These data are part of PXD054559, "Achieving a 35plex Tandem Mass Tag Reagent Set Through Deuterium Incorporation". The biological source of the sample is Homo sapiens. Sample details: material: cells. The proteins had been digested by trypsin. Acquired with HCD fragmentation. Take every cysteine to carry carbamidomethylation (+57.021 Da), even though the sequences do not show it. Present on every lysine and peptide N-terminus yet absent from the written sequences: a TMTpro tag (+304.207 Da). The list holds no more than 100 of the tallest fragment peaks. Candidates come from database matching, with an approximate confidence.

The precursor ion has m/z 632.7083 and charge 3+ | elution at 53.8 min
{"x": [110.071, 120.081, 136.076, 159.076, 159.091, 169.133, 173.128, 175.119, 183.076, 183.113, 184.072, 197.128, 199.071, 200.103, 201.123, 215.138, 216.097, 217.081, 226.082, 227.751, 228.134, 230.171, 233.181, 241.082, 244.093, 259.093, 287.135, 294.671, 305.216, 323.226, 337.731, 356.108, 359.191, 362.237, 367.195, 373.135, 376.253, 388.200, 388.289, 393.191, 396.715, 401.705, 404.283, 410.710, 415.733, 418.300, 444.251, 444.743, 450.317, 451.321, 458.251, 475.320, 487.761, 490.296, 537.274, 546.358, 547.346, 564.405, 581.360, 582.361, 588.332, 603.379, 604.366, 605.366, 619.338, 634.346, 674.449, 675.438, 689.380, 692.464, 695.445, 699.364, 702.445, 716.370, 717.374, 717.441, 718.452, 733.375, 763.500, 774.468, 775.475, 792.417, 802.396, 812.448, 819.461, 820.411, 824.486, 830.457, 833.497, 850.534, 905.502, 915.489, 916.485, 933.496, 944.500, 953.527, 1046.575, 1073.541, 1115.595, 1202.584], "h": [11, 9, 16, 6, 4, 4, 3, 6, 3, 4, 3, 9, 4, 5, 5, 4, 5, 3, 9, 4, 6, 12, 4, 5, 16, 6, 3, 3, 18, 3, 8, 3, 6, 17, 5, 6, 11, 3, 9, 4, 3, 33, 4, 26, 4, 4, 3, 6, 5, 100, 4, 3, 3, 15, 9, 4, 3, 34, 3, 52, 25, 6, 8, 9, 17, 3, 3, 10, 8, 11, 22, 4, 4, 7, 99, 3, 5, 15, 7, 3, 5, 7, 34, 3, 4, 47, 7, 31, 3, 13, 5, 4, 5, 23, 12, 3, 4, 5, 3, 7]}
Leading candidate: ANENSLLSAQLK
Chance of being right: 99%
Modified residues: only the fixed ones | Chemical formula: C70[13C]14H144N18[15N]4O26 | Mass error: +3.0 ppm | Backbone bonds with an ion: 11 of 11 | Source protein: Bifunctional heparan sulfate N-deacetylase/N-sulfotransferase 1 (NDST1, P52848) | Residues: 172-183 | Organism: Homo sapiens | Neutral mass: 1895.103 Da | Residues the ladder does not order: none
Identified fragments:
mz,ion
451.321,y1 +K
564.405,y2 +L
692.464,y3 +Q
763.500,y4 +A
850.534,y5 +S
376.253,b1 +A
490.296,b2 +N
619.338,b3 +E
733.375,b4 +N
820.411,b5 +S
933.496,b6 +L
1046.575,b7 +L
674.449,y3-H2O
675.438,y3-NH3
802.396,b5-H2O
915.489,b6-H2O
1115.595,b8-H2O
792.417,a5
905.502,a6
287.135,int SAQ
305.216,tag ion